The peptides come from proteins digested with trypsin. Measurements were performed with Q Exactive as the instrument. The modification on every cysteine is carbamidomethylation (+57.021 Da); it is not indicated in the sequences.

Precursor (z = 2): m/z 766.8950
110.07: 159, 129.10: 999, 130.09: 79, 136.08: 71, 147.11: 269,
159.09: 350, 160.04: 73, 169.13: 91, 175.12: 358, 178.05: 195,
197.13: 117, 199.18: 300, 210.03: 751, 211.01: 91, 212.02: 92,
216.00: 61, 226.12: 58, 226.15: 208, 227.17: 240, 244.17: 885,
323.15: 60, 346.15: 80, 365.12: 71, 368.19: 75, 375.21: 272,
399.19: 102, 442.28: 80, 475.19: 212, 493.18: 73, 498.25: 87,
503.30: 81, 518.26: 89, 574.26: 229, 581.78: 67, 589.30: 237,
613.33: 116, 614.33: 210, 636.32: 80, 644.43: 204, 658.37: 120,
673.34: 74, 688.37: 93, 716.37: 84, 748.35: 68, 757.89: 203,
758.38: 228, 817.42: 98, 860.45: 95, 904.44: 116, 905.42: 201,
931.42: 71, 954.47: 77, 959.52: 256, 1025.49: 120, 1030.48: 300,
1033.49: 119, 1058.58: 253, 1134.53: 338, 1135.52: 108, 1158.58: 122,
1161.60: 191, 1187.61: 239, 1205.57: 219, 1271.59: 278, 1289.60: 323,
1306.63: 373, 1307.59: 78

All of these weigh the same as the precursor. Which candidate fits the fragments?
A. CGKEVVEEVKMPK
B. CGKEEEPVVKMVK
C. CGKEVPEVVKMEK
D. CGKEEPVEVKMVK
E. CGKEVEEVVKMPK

It's A: CGKEVVEEVKMPK. Matching the b and y ions to the spectrum gives 17 for A, 6 for B, 8 for C, 6 for D and 15 for E.

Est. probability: 0.99
Peak labels: 147.11 is y1; 244.17 is y2; 375.21 is y3; 503.30 is y4; 860.45 is y7; 959.52 is y8; 1058.58 is y9; 1187.61 is y10; 658.37 is y11 2+; 346.15 is b3; 475.19 is b4; 574.26 is b5; 673.34 is b6; 931.42 is b8; 1030.48 is b9; 1158.58 is b10; 1289.60 is b11; 129.10 is y1-H2O; 130.09 is y1-NH3; 226.15 is y2-H2O; 1271.59 is b11-H2O; 636.32 is b11-H2O 2+; 757.89 is prec-H2O 2+; 758.38 is prec-NH3 2+